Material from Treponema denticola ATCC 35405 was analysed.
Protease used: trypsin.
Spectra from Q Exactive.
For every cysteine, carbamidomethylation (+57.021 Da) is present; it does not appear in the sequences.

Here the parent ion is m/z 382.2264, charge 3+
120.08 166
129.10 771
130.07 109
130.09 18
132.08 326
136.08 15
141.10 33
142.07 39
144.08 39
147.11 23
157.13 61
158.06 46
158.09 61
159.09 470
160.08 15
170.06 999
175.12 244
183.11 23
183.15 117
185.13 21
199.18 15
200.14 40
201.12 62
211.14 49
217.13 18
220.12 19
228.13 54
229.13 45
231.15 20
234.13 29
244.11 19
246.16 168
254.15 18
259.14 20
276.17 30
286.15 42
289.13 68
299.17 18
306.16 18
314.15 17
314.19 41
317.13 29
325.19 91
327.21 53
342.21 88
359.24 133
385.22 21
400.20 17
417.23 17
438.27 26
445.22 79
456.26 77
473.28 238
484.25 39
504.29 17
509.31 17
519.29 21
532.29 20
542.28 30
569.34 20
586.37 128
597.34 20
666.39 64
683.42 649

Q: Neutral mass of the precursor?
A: 1143.657 Da, found by subtracting 1.00728 from the m/z and multiplying the difference by 3.

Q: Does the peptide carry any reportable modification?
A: No, none to report.

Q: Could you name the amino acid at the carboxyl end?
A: Arginine [R].

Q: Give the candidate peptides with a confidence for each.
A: WFKPLNLAR, 0.99

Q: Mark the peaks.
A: 683.42 is y6, 159.09 is Imm-W, 175.12 is y1, 473.28 is y4, 246.16 is y2, 120.08 is Imm-F, 359.24 is y3, 586.37 is y5, 183.15 is internal PL-CO, 325.19 is internal PLN, 342.21 is y6 2+, 445.22 is b3-NH3, 456.26 is y4-NH3, 666.39 is y6-NH3, 158.09 is y1-NH3, 157.13 is internal LA-CO, 228.13 is internal LN, 211.14 is internal PL, 200.14 is internal LN-CO, 276.17 is internal FK, 542.28 is b4-NH3, 438.27 is internal PLNL, 185.13 is internal LA, 569.34 is y5-NH3, 299.17 is internal NLA, 306.16 is a2, 509.31 is internal PLNLA

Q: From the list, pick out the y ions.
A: y1, y2, y3, y4, y5 and y6.

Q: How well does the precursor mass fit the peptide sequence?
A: The mass error is +1.8 ppm, as the calculated m/z is 382.2257.

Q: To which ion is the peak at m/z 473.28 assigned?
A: The ion at m/z 473.28 is y4, corresponding to the last 4 residues (NLAR), charge 1+.